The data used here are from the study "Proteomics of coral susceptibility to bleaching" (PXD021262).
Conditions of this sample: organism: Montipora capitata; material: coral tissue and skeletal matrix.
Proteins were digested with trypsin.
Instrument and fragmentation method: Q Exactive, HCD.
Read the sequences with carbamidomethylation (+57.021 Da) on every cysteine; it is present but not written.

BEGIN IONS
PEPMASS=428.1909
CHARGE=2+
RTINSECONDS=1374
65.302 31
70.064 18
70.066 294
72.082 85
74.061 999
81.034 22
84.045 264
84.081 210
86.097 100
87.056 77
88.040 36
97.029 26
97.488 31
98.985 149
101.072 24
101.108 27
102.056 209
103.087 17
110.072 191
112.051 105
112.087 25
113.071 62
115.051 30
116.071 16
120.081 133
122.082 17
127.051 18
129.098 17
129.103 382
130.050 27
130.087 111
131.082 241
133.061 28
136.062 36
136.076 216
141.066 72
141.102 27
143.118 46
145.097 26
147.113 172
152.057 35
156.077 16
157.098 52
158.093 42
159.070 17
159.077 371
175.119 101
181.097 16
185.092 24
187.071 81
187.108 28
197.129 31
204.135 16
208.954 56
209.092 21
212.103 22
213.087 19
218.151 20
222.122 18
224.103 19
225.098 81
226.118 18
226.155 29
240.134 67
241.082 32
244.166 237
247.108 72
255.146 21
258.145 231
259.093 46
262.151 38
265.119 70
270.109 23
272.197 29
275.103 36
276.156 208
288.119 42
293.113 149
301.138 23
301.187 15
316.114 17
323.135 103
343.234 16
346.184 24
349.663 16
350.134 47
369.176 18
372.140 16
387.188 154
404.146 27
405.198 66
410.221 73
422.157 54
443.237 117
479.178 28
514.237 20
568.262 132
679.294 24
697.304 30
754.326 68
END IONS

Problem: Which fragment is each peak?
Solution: 74.06: a1 | 129.10: y1-18 | 159.08: b2 | 84.05: imm E-18 | 131.08: a2 | 258.15: y2-18 | 136.08: imm Y | 84.08: imm K-17 | 102.06: imm E | 276.16: y2 | 147.11: y1 | 387.19: y3-18 | 568.26: y4 | 130.09: y1-17 | 141.07: b2-18 | 754.33: y6 | 405.20: y3 | 422.16: EYE internal | 350.13: GEY internal | 288.12: b3 | 697.30: y5 | 479.18: GEYE internal | 101.11: imm K | 404.15: EYE-18 internal | 679.29: y5-18 | 270.11: b3-18

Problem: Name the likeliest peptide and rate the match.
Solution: TGEYEEK
Estimated confidence: 99%